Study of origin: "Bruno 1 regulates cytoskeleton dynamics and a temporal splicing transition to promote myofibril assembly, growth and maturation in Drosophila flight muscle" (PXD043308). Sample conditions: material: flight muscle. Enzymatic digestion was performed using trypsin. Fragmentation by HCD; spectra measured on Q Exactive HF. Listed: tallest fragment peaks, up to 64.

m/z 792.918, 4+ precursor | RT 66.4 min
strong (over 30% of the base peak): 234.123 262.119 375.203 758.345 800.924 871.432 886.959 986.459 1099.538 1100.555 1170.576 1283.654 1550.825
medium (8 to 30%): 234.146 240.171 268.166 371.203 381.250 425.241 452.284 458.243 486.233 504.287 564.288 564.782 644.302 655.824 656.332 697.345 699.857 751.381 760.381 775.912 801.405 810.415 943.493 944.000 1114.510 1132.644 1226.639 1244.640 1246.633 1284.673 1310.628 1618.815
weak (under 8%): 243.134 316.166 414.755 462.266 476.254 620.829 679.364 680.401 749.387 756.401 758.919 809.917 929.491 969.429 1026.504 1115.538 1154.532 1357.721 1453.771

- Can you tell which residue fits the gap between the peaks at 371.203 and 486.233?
  The spacing of 115.030 matches aspartate (D), whose residue mass is 115.027.

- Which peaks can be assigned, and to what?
    234.146 y2
  371.203 y3
  486.233 y4
  644.302 y6
  758.345 y7
  871.432 y8
  986.459 y9
  1099.538 y10
  1170.576 y11
  1283.654 y12
  1453.771 y14
  1550.825 y15
  775.912 y15(2+)
  262.119 b2
  375.203 b3
  476.254 b4
  760.381 b15(2+)
  1618.815 b16
  809.917 b16(2+)
  886.959 b18(2+)
  943.493 b19(2+)
  969.429 y9-NH3
  458.243 b4-H2O
  751.381 b15-H2O(2+)
  800.924 b16-H2O(2+)
  801.405 b16-NH3(2+)
  234.123 a2
  268.166 internal PGL
  381.250 internal PGIL
  452.284 internal PGILA
  810.415 b16(2+) 13C
  944.000 b19(2+) 13C

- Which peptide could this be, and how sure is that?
  NFLTVASHPGLHSASVPGILALDINSADHSK
Confidence: 0.99

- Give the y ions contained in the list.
  y2, y3, y4, y6, y7, y8, y9, y10, y11, y12, y14 and y15.

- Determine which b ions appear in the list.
  b2, b3, b4, b15, b16, b18 and b19.